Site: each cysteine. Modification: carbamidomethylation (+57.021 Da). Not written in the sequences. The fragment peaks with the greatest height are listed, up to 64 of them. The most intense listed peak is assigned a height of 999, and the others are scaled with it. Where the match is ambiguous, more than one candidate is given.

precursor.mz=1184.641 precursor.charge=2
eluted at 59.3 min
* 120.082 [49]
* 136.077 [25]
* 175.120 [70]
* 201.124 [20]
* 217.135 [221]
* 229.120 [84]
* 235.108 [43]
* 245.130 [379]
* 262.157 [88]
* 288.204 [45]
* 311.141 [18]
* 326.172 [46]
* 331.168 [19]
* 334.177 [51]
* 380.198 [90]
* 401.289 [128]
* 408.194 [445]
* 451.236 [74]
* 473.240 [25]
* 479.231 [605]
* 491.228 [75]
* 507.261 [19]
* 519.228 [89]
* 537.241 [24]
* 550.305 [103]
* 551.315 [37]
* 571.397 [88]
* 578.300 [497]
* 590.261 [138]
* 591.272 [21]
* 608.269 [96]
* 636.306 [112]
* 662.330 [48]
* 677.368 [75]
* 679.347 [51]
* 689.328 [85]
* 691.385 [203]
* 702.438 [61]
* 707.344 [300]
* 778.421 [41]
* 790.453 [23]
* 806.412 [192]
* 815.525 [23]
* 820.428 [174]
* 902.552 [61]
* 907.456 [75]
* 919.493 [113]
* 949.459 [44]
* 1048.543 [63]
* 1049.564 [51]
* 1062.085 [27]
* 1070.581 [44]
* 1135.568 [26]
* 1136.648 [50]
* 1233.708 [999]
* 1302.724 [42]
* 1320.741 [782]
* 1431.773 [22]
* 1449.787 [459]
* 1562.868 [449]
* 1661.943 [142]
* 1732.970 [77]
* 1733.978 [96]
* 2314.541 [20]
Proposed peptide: VEPFYAVLESPSFSLMGILLR
Probability correct: 99%
Other candidates: none in contention
Mods: none | Chemical formula: C112H174N24O30S | Matched intensity: 84% | Taxon: Homo sapiens | Measured neutral mass: 2367.267 Da | Order not fixed by the main ion series: V1-E2, S12-F13, G17-I18
Labelled peaks: F immonium (120.082); Y immonium (136.077); y1 (175.120); a2 (201.124); int(PF-CO) (217.135); b2 (229.120); int(YA) (235.108); int(PF) (245.130); y2 (288.204); int(FY) (311.141); b3 (326.172); int(YAV) (334.177); y3 (401.289); int(PFY) (408.194); b4 (473.240); int(PFYA) (479.231); int(EPFY) (537.241); y5 (571.397); int(PFYAV) (578.300); b5 (636.306); a6 (679.347); b6-H2O (689.328); int(PFYAVL) (691.385); y6 (702.438); b6 (707.344); a7 (778.421); b7 (806.412); y7 (815.525); y8 (902.552); b8 (919.493); b9 (1048.543); y19-NH3 2+ (1062.085); y19 2+ (1070.581); b10 (1135.568); y10 (1136.648); y11 (1233.708); y12-H2O (1302.724); y12 (1320.741); y13-H2O (1431.773); y13 (1449.787); y14 (1562.868); y15 (1661.943); y16 (1732.970); y16 isotope (1733.978)

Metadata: The origin of the sample is Homo sapiens. Cleavage enzyme: trypsin. Frag. method: HCD.